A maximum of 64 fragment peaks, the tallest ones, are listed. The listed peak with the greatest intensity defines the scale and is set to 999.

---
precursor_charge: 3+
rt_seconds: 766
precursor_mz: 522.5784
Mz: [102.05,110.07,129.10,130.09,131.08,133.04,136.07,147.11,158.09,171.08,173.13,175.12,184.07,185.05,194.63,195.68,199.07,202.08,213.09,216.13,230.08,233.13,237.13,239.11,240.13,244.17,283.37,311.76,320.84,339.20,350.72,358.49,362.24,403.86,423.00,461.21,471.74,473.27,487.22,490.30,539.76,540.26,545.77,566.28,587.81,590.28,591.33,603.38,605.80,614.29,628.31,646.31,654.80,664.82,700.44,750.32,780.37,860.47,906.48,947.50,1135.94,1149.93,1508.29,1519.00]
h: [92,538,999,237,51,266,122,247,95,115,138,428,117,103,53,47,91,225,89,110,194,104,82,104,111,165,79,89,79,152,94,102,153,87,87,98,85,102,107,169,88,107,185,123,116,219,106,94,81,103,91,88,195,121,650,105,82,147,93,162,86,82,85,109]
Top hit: NDTSNSSC[+57.0215]PLQSKK
Reliability: firm
Elemental formula: C61H104N20O26S
Theoretical neutral mass: 1564.7151 Da
Observed mass: 1564.713 Da
Residues whose order the peaks leave open: N1-D2, T3-S6, S12-K13
Annotation: y1-18 (129.10), y6 (700.44), immonium C(cam) (133.04), y1 (147.11), y1-17 (130.09), a2 (202.08), b2 (230.08), y4 (490.30), y8 (947.50), y3 (362.24), int(PLQ) (339.20), y7 (860.47), y10-17^2+ (566.28), y4-17 (473.27), y5 (603.38), y6^2+ (350.72)

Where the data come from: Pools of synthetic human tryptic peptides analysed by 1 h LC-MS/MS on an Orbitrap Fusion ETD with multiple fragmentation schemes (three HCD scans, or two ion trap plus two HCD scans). Conditions of this sample: run type: standard. Fragmentation technique: HCD. Source: synthetic peptides.